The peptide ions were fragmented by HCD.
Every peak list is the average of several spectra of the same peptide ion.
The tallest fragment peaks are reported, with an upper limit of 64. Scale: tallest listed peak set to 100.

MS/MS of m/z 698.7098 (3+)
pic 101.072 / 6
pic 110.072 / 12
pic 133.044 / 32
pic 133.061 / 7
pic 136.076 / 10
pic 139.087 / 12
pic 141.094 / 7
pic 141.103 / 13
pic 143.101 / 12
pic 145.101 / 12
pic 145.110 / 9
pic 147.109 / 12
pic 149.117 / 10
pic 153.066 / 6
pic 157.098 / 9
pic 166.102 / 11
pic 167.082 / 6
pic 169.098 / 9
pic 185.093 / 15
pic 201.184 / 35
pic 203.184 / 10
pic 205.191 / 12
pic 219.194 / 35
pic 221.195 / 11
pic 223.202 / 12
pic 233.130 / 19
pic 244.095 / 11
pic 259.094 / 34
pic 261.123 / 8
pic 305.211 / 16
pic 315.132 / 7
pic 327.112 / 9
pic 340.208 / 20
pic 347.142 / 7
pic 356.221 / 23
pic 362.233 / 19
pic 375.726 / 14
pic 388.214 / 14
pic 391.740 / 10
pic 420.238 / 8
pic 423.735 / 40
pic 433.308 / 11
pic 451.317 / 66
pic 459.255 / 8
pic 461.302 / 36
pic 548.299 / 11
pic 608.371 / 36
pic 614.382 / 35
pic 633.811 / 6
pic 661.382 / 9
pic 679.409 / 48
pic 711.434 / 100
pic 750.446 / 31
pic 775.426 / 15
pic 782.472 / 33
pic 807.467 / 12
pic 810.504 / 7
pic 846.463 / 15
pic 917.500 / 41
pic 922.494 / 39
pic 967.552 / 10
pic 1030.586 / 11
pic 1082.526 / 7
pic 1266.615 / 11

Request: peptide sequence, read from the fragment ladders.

Precursor m/z 698.7098, charge 3+, neutral mass 2093.108 Da.

y ladder (C-terminus first), start = water + proton (19.018):
y1 451.317: +432.299 = K(+304.21)
y2 614.382: +163.065 = Y
y3 711.434: +97.052 = P
y4 810.504: +99.070 = V
End of the y ladder to MH+: 1283.61 = a gap that this step does not resolve

b ions: N-terminus first, starting mass one proton (1.007):
b1 362.233: +361.226 = G with the terminal +304.21
b2 461.302: +99.069 = V
b3 608.371: +147.069 = F
b4 679.409: +71.038 = A
b5 750.446: +71.037 = A
b6 807.467: +57.021 = G
b7 922.494: +115.027 = D
b? 1082.526: +160.032 = a mass that would fit C + G

Joining the ladders at b 1082.526 and y 810.504: 202.09 = a mass that would fit A + M, or C + V, or T + T

From these steps alone: [+304.2054]-GVFAAGD<160.032><202.09>VPYK[+304.2054].

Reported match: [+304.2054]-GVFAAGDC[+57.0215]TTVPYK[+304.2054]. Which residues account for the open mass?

The gap of 160.032 is C[+57.0215], calculated 160.031.
The gap of 202.09 is TT, calculated 202.095.
Total: 2093.108 Da calculated, 2093.108 Da from the precursor.

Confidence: firm, 99%
Peak identities:
451.32 → y1 +K[+304.2054]
614.38 → y2 +Y
711.43 → y3 +P
356.22 → y3++
810.50 → y4 +V
362.23 → b1 +[+304.2054]-G
461.30 → b2 +V
608.37 → b3 +F
679.41 → b4 +A
750.45 → b5 +A
807.47 → b6 +G
922.49 → b7 +D
1082.53 → b8 +C[+57.0215]
1266.62 → b10-H2O
433.31 → a2
233.13 → int(PY-CO)
244.10 → int(AGD)
261.12 → int(PY)
315.13 → int(AAGD)
133.04 → immonium C(cam)
136.08 → immonium Y
305.21 → intact tag